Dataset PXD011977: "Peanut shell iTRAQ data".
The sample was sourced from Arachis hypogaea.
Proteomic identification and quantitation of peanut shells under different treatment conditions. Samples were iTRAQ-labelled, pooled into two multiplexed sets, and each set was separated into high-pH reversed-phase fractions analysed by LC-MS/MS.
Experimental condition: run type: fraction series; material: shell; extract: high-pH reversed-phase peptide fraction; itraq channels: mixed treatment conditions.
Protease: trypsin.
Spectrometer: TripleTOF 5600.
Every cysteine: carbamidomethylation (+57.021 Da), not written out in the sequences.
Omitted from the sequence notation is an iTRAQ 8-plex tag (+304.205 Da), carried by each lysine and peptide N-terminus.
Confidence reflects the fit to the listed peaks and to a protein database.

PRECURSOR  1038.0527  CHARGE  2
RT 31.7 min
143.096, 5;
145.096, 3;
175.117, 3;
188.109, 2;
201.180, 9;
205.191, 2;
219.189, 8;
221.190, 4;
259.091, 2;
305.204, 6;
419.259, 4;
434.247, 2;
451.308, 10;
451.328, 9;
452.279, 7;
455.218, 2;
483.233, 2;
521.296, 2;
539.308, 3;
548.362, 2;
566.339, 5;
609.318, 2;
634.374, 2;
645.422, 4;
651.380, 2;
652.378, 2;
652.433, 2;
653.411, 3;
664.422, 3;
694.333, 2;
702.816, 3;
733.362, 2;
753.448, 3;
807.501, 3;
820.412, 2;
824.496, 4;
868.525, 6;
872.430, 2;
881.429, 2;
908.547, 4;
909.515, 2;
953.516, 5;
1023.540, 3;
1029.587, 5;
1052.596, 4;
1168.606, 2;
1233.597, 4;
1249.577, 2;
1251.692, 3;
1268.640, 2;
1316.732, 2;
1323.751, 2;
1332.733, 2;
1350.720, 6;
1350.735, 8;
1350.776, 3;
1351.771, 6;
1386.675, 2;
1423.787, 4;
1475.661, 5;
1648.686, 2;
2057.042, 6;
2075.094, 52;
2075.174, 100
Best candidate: FSITAEVDTGAIDK
Estimated probability: 0.90
PTMs: only the fixed ones | Explained intensity: 12% | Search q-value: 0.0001
Assigned peaks: 452.279 = b1; 521.296 = b2-18; 539.308 = b2; 566.339 = y2; 634.374 = b3-18; 753.448 = b4; 807.501 = y5; 824.496 = b5; 908.547 = y6; 953.516 = b6; 1052.596 = b7; 1251.692 = y9